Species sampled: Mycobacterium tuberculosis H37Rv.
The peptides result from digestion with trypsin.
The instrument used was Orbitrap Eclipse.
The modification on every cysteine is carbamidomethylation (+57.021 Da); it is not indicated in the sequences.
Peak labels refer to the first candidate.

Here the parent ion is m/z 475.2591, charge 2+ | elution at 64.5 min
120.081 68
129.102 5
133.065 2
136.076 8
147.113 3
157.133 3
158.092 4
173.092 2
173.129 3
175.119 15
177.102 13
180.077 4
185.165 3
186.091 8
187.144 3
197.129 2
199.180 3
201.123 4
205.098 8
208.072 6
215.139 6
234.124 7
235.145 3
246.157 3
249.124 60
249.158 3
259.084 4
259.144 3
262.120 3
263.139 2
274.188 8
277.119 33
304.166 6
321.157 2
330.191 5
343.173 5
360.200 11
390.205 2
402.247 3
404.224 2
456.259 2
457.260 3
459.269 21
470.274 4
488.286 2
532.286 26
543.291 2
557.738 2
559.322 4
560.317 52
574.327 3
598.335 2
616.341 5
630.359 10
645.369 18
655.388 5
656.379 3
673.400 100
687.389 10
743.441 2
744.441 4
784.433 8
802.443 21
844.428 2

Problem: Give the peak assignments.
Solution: 175.119 (y(1)), 246.157 (y(2)), 360.200 (y(3)), 459.269 (y(4)), 560.317 (y(5)), 673.400 (y(6)), 802.443 (y(7)), 277.119 (b(2)), 390.205 (b(3)), 158.092 (y(1)-NH3), 343.173 (y(3)-NH3), 543.291 (y(5)-NH3), 655.388 (y(6)-H2O), 656.379 (y(6)-NH3), 784.433 (y(7)-H2O), 249.124 (a(2)), 173.129 (TV-CO internal), 187.144 (LT-CO internal), 197.129 (LT-H2O internal), 201.123 (TV internal), 215.139 (LT internal), 120.081 (immonium F)

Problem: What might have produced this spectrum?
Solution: FELTVNAR
Certainty: almost certain
Likely interfering peptide: GFVLGATAGR, 2+, precursor 474.77. Ions: 205.098 (b(2)), 304.166 (b(3)), 404.224 (y(4)), 532.286 (y(6)), 645.369 (y(7)), 744.441 (y(8))